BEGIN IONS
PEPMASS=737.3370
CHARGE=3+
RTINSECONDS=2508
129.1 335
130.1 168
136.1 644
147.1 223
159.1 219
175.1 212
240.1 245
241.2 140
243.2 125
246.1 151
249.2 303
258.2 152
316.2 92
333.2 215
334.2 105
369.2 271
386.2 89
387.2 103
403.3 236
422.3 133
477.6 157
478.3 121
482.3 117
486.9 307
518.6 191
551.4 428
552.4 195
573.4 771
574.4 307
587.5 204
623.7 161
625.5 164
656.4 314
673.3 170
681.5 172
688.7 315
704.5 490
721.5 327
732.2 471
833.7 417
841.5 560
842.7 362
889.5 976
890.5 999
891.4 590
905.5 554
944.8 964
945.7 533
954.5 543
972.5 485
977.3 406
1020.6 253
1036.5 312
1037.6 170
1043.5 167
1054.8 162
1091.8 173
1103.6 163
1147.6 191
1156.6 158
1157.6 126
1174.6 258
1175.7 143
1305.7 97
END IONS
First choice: EQEIRMGQMAM[+15.9949]GGAMGINNR - likely, 70%; EQEIRMGQMAMGGAM[+15.9949]GINNR - unlikely, 25%
Localization is not certain.
Species: Homo sapiens
Assignments, assuming the first: 175.1 y1 +R | 403.3 y3 +NN | 573.4 y5 +GI | 704.5 y6 +M | 889.5 y9 +GGA | 1036.5 y10 +M[+15.9949] | 518.6 y10++ | 977.3 y18++ | 258.2 b2 +EQ | 387.2 b3 +E | 656.4 b5 +IR | 972.5 b8 +MGQ | 486.9 b8++ | 1103.6 b9 +M | 1174.6 b10 +A | 386.2 y3-NH3 | 240.1 b2-H2O | 369.2 b3-H2O | 482.3 b4-H2O | 954.5 b8-H2O | 1156.6 b10-H2O | 574.4 y5 isotope | 1037.6 y10 isotope | 1157.6 b10-H2O isotope | 1175.7 b10 isotope

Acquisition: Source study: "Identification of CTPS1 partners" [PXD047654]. In terms of species, the sample is from Homo sapiens. Conditions of this sample: strain: HEK293T; material: cells; extract: GFP-Trap immunoprecipitate, on-bead tryptic digest. Digested with trypsin. Setup: Orbitrap Fusion, HCD. The fragment scans are low resolution (about ±0.5 m/z).